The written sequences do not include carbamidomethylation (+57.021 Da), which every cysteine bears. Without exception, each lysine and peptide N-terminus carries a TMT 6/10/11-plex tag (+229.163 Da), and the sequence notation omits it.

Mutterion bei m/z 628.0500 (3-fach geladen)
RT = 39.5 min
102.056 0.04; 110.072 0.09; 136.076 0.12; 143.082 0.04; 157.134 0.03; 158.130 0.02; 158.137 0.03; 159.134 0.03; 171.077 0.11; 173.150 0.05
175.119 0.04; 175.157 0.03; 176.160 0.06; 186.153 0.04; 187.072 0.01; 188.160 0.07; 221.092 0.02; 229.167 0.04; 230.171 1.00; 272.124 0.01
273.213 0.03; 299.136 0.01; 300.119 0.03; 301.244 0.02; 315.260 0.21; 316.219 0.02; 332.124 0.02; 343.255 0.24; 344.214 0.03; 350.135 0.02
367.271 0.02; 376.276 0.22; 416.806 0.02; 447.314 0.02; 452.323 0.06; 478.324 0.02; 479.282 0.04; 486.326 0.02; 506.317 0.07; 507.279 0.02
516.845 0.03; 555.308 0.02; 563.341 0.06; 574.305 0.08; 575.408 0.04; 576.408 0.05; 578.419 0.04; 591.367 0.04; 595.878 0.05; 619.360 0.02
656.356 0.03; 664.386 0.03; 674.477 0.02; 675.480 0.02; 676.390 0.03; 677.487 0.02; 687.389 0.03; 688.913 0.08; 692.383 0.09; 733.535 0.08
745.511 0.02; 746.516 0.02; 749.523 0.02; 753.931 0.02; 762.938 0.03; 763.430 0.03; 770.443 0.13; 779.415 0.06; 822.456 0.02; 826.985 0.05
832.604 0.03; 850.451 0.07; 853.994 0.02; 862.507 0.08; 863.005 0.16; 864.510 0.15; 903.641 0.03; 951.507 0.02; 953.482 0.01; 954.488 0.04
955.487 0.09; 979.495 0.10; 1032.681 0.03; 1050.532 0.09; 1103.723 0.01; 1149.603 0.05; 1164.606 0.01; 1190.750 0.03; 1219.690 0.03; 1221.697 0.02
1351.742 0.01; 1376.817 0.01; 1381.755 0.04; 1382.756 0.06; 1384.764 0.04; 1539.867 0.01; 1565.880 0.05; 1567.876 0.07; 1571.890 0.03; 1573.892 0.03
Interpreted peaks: 102.06 (imm(E)); 136.08 (imm(Y)); 230.17 (cleaved tag); 272.12 (int. AEA); 315.26 (a1); 332.12 (int. YGE-H2O); 343.26 (b1); 350.14 (int. YGE); 367.27 (y2^2+); 376.28 (y1); 416.81 (y3^2+); 452.32 (y4^2+); 478.32 (a2); 506.32 (b2); 516.85 (y5^2+); 563.34 (b3); 595.88 (y7^2+); 664.39 (a4); 688.91 (y9^2+); 692.38 (b4); 733.54 (y2); 753.93 (b10^2+); 770.44 (y10^2+); 779.42 (b5); 822.46 (a6); 832.60 (y3); 850.45 (b6); 903.64 (y4); 979.50 (b7); 1032.68 (y5); 1050.53 (b8); 1103.72 (y6); 1149.60 (b9); 1190.75 (y7); 1376.82 (y9)
Best hit: IYGESAEAVKK (99%)
Modifications: only the fixed ones | Calculated monoisotopic mass: 1881.1180 Da | Mass error: +5.4 ppm | Share of listed intensity explained: 56% | Backbone bonds with an ion: 10 of 10 | Protein match: RNA-binding protein FXR1 (Fxr1, Q61584) | Residues: 264-274 | Protein's organism: Mus musculus | Measured neutral mass: 1881.128 Da | Order not shown by the fragments: none

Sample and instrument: Source species: Mus musculus. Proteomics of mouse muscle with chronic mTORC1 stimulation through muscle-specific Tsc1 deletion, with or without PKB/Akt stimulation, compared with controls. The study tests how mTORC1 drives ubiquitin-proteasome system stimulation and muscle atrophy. Sample conditions: material: skeletal muscle. Digested with trypsin. Instrument = Q Exactive HF.